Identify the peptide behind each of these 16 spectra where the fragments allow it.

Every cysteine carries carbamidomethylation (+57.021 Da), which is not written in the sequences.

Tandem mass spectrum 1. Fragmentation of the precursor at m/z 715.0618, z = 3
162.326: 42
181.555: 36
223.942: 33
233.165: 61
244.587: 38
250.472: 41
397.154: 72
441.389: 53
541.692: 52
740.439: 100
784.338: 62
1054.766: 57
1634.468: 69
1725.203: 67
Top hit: GSVILRNVETNNSTVLIEGK [60%] / other [40%]
Measured neutral mass: 2142.164 Da
Assigned peaks:
740.439,b7+

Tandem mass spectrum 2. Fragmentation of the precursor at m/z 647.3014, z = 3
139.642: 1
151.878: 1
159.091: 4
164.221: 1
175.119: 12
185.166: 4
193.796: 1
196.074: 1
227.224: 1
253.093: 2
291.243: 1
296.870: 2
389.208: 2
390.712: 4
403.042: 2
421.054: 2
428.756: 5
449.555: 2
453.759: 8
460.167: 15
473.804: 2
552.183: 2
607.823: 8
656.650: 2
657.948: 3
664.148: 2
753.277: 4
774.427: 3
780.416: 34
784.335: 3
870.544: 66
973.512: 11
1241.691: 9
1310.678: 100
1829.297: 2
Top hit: HDNAEDAWNLKQEVDR [90%]
Modifications: none
Elemental formula: C81H122N26O30
Precursor mass error: +0.2 ppm
Protein: Leucine-rich PPR motif-containing protein, mitochondrial (Lrpprc, Q6PB66)
Protein positions: 723-738
Measured neutral mass: 1938.882 Da
Assigned peaks:
159.091,imm(W)
175.119,y1+
253.093,b2+
389.208,y3+
753.277,b7+

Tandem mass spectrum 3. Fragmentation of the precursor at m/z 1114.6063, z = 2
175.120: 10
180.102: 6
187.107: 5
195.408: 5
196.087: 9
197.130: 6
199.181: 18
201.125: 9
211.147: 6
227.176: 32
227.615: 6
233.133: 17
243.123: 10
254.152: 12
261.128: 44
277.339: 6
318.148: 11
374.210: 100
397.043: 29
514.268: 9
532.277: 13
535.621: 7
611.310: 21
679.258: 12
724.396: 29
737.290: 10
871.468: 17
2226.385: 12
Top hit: IIM[+15.9949]IGTLTALQWFIYDSVK [90%]
Modifications: oxidation on M3
Elemental formula: C106H166N22O28S
Precursor mass error: +0.8 ppm
Protein: Solute carrier family 25 member 3 (Slc25a3, Q8VEM8)
Protein positions: 314-332
Measured neutral mass: 2227.198 Da
Assigned peaks:
199.181,a2+
227.176,b2+
233.133,internal IM[+15.9949]-CO
261.128,internal IM[+15.9949]
374.210,b3+
611.310,y5+
724.396,y6+
871.468,y7+

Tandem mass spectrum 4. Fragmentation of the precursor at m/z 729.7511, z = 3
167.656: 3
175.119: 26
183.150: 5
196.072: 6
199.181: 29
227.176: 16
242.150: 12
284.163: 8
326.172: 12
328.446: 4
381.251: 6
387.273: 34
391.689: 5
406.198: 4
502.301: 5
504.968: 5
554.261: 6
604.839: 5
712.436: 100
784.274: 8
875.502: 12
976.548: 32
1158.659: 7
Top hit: LLAGALAGTTAASLTYPLDLVR [90%]
Modifications: none
Elemental formula: C99H167N25O30
Precursor mass error: +0.2 ppm
Protein: Mitochondrial coenzyme A transporter SLC25A42 (Slc25a42, Q8R0Y8)
Protein positions: 135-156
Measured neutral mass: 2186.231 Da
Assigned peaks:
175.119,y1+
199.181,a2+
227.176,b2+
242.150,internal LAG
326.172,internal PLD
387.273,y3+
502.301,y4+
712.436,y6+
875.502,y7+
976.548,y8+
1158.659,y10-H2O+

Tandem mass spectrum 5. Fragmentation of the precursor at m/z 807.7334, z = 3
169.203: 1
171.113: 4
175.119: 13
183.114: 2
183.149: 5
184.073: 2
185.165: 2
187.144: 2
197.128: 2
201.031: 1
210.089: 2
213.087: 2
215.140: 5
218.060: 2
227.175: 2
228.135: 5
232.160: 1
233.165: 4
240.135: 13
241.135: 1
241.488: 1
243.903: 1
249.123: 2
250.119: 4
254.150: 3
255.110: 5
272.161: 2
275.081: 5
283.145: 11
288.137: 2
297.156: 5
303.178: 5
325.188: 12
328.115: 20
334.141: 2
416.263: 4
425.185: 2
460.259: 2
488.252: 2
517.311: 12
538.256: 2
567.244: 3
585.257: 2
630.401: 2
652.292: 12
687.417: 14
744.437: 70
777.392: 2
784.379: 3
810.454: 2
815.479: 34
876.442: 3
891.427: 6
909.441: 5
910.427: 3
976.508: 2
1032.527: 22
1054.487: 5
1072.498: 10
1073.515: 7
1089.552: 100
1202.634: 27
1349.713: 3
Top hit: EKPDDPLNYFIGGCAGGLTLGAR [99%]
Modifications: only the fixed ones
Elemental formula: C106H165N29O34S
Precursor mass error: -0.4 ppm
Protein: NADH dehydrogenase [ubiquinone] 1 alpha subcomplex subunit 11 (Ndufa11, Q9D8B4)
Protein positions: 82-104
Measured neutral mass: 2420.178 Da
Assigned peaks:
171.113,internal IG
175.119,y1+
187.144,internal LT-CO
197.128,internal LT-H2O
213.087,internal PD
215.140,internal LT
218.060,internal GC
228.135,internal LN
240.135,b2-H2O+
254.150,internal GLT-H2O
272.161,internal GLT
275.081,internal GGC
303.178,y3+
325.188,internal PLN
328.115,internal PDD
416.263,y4+
425.185,internal NYF
488.252,y10++
517.311,y5+
538.256,internal PDDPL
567.244,b5-H2O+
585.257,b5+
630.401,y6+
652.292,internal PDDPLN
687.417,y7+
744.437,y8+
777.392,b7-H2O+
815.479,y9+
891.427,b8-H2O+
909.441,b8+
1032.527,y11+
1054.487,b9-H2O+
1072.498,b9+
1073.515,y21-H2O++
1089.552,y12+
1202.634,y13+
1349.713,y14+

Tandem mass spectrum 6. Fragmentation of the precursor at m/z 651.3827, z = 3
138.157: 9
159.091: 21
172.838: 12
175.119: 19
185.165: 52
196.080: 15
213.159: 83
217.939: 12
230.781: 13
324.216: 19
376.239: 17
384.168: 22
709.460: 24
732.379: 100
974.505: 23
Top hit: LVVIGAGVIGVELGSVWQR [90%]
Modifications: none
Elemental formula: C90H150N24O24
Precursor mass error: +0.4 ppm
Protein: Dihydrolipoyl dehydrogenase, mitochondrial (Dld, O08749)
Protein positions: 216-234
Measured neutral mass: 1951.126 Da
Assigned peaks:
159.091,imm(W)
175.119,y1+
185.165,a2+
213.159,b2+
709.460,b8+
732.379,y6+
974.505,y8+

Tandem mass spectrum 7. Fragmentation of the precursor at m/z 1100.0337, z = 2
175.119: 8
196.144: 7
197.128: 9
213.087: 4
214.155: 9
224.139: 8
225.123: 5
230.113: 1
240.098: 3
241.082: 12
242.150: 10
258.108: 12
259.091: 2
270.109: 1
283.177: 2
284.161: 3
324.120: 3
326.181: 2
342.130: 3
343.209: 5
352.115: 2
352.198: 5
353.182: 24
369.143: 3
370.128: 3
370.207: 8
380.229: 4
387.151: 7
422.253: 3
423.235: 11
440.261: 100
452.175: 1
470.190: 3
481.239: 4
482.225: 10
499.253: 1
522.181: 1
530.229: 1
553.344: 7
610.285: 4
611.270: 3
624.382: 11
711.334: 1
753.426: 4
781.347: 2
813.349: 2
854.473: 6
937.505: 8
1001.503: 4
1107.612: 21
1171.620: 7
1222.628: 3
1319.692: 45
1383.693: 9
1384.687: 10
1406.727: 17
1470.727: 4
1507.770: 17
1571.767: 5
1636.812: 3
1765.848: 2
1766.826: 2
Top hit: QLQEETSPDGIM[+15.9949]TEALPPAR [99%]
Modifications: oxidation on M12
Elemental formula: C92H151N25O35S
Precursor mass error: +0.2 ppm
Protein: NADH dehydrogenase [ubiquinone] 1 beta subcomplex subunit 9 (Ndufb9, Q9CQJ8)
Protein positions: 139-158
Measured neutral mass: 2198.053 Da
Assigned peaks:
175.119,y1+
213.087,internal PD
214.155,a2+
224.139,b2-H2O+
225.123,b2-NH3+
230.113,internal QE-CO
240.098,internal QE-H2O
241.082,internal EE-H2O
242.150,b2+
258.108,internal QE
259.091,internal EE
270.109,internal PDG
326.181,y3-NH3+
343.209,y3+
352.198,b3-H2O+
353.182,b3-NH3+
369.143,internal QEE-H2O
370.207,b3+
387.151,internal QEE
422.253,y4-H2O+
423.235,y4-NH3+
440.261,y4+
481.239,b4-H2O+
482.225,b4-NH3+
499.253,b4+
530.229,internal PDGIM[+15.9949]
553.344,y5+
610.285,b5-H2O+
611.270,b5-NH3+
624.382,y6+
711.334,b6-H2O+
753.426,y7+
854.473,y8+
937.505,y9-CH4SO+
1001.503,y9+
1107.612,y11-CH4SO+
1171.620,y11+
1319.692,y13-CH4SO+
1383.693,y13+
1384.687,y13+ isotope
1406.727,y14-CH4SO+
1470.727,y14+
1507.770,y15-CH4SO+
1571.767,y15+
1636.812,y16-CH4SO+

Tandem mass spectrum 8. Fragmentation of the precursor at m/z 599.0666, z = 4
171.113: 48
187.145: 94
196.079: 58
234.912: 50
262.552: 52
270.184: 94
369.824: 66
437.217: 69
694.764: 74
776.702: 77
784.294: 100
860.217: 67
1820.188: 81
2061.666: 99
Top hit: VAEDETEAGVKFTGLSKEELLK [60%] / other [40%]
Measured neutral mass: 2392.237 Da
Assigned peaks:
171.113,b2+
187.145,y3++

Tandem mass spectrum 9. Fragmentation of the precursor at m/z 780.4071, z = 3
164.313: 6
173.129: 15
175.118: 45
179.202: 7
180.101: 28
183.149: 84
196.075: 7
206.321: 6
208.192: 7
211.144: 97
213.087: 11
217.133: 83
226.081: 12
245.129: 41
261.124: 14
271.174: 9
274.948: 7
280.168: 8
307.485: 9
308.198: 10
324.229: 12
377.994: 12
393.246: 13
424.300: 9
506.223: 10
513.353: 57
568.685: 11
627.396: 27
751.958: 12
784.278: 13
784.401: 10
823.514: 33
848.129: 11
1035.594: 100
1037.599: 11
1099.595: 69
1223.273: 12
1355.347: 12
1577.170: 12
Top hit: FPPLISINENDPDLM[+15.9949]NPIKR [90%]
Modifications: oxidation on M15
Elemental formula: C104H167N27O32S
Precursor mass error: +0.2 ppm
Measured neutral mass: 2338.199 Da
Assigned peaks:
175.118,y1+
217.133,a2+
245.129,b2+
308.198,internal PPL
324.229,internal PLI
513.353,y4+
627.396,y5+
823.514,y7-CH4SO+
1035.594,y9-CH4SO+
1099.595,y9+

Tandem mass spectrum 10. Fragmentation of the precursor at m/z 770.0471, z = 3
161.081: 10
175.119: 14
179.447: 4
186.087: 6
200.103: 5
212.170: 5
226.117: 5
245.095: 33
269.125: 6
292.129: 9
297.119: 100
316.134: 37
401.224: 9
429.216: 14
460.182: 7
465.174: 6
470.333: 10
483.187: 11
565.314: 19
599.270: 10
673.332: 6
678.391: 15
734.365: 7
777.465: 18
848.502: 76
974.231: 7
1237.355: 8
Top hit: [-17.0265]-QGQYSPM[+15.9949]AIEEQVAVIYAGVR [90%]
Modifications: cyclisation to pyroglutamate on the N-terminus and oxidation on M7
Elemental formula: C102H158N26O33S
Precursor mass error: -0.5 ppm
Protein: ATP synthase F(1) complex subunit alpha, mitochondrial (Atp5f1a, Q03265)
Protein positions: 473-493
Measured neutral mass: 2307.119 Da
Assigned peaks:
175.119,y1+
186.087,internal GQ
245.095,internal PM[+15.9949]
269.125,a3+
292.129,internal QY
297.119,b3+
316.134,internal PM[+15.9949]A
429.216,internal PM[+15.9949]AI
460.182,b4+
565.314,y5+
678.391,y6+
777.465,y7+
848.502,y8+

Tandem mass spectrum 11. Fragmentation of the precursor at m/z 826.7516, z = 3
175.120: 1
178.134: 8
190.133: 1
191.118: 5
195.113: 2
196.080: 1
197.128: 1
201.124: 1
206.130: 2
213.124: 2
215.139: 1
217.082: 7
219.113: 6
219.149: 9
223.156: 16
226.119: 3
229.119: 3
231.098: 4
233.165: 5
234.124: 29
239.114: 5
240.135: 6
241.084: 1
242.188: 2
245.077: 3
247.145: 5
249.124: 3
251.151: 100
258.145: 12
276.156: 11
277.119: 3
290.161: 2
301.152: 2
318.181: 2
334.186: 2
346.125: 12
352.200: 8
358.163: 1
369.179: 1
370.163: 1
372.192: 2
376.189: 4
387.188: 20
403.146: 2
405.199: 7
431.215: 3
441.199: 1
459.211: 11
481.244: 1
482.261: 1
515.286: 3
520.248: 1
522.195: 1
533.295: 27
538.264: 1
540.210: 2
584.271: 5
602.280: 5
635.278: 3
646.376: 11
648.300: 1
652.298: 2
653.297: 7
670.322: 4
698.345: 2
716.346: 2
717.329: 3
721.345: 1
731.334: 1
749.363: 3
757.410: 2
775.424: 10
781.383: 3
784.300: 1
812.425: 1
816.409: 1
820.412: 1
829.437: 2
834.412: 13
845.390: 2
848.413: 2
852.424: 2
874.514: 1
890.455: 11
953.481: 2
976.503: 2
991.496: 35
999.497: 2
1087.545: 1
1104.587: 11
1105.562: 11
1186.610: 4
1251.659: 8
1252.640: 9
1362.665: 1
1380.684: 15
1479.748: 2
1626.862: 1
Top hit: [-17.0265]-QAASRLVVGEGEGPPGASGPAATM[+15.9949]LR [60%] / other [40%]
Measured neutral mass: 2477.233 Da
Assigned peaks:
175.120,y1+
226.119,a3+
249.124,b5++
757.410,y7-H2O+
775.424,y7+
852.424,b19++
976.503,b10-H2O+
991.496,y21++

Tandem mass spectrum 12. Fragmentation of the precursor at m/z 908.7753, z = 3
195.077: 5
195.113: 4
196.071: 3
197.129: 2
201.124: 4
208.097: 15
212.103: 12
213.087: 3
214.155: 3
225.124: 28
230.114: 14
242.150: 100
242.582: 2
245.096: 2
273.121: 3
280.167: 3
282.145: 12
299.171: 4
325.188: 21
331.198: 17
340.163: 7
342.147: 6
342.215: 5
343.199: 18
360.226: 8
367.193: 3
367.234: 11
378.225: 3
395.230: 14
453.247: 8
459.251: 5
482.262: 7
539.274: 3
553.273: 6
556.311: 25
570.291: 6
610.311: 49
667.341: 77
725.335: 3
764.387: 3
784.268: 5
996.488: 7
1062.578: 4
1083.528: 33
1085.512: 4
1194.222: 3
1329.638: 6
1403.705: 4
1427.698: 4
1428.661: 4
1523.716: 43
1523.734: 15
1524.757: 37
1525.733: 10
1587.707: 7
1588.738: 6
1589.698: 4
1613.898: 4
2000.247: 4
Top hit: LQTQPPSLSGQPPM[+15.9949]YSGTLDCFRK [90%]
Modifications: oxidation on M14
Elemental formula: C118H186N32O38S2
Precursor mass error: -0.2 ppm
Protein: Mitochondrial carnitine/acylcarnitine carrier protein (Slc25a20, Q9Z2Z6)
Protein positions: 38-61
Measured neutral mass: 2723.304 Da
Assigned peaks:
214.155,a2+
225.124,b2-NH3+
242.150,b2+
273.121,internal SGQ
282.145,internal PPS
325.188,b3-H2O+
342.147,internal PPM[+15.9949]
343.199,b3+
395.230,internal PPSL
453.247,b4-H2O+
482.262,internal PPSLS
610.311,y4+
725.335,y5+
996.488,y8+
1083.528,y9+
1523.734,y13-CH4SO+
1587.707,y13+

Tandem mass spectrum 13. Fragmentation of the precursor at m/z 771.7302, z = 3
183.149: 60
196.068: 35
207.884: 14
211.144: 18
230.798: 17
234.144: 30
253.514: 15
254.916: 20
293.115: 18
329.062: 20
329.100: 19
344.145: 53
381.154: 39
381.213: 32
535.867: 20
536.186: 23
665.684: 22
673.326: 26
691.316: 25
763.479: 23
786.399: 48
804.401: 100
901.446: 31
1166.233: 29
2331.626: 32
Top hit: PGGVHQDLPLGLLDDIYEFSK [90%]
Modifications: none
Elemental formula: C106H161N25O33
Precursor mass error: -0.0 ppm
Measured neutral mass: 2312.169 Da
Assigned peaks:
234.144,y2+
344.145,internal LDD
381.154,internal HQD
381.213,y3+
673.326,y5+
691.316,b7+
786.399,y6+
804.401,b8+
901.446,b9+

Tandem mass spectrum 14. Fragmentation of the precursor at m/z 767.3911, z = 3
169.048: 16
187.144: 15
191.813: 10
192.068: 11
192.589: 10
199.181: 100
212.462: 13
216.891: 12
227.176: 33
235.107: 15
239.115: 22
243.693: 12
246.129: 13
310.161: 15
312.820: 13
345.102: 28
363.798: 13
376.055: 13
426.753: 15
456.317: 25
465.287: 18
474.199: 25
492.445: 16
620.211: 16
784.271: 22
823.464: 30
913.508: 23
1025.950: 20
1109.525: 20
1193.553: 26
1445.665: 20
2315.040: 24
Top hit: none found
Measured neutral mass: 2299.151 Da

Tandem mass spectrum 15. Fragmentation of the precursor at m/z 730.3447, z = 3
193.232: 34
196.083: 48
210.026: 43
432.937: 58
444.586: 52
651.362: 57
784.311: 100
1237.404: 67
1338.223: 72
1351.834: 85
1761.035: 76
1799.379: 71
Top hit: no confident match
Measured neutral mass: 2188.012 Da

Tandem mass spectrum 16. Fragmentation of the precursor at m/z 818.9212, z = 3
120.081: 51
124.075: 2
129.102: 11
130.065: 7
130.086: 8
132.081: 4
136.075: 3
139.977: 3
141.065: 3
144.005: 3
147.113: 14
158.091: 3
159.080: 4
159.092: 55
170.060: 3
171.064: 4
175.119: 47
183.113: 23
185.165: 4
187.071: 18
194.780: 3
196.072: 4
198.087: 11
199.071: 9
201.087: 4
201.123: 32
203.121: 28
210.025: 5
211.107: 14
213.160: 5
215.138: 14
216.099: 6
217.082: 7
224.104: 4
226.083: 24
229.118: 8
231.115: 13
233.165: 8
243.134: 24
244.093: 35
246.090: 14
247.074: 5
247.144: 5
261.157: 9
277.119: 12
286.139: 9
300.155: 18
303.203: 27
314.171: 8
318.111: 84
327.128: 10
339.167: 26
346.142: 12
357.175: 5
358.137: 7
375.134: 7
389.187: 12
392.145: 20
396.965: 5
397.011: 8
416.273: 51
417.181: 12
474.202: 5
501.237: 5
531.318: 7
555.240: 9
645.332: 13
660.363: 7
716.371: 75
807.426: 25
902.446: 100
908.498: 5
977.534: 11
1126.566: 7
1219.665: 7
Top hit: unidentified
Measured neutral mass: 2453.742 Da

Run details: Material from Mus musculus was analysed. Complexome profiling of heart mitochondria from wild type and CLPP knockout mice to examine complex I assembly intermediates. Native complexes were separated by BN-PAGE and lanes cut into 60 slices. Peptides were generated by digestion with trypsin. Instrument used: Q Exactive. The peak lists were processed by MaxQuant, which moves fragments of known charge to their 1+ m/z.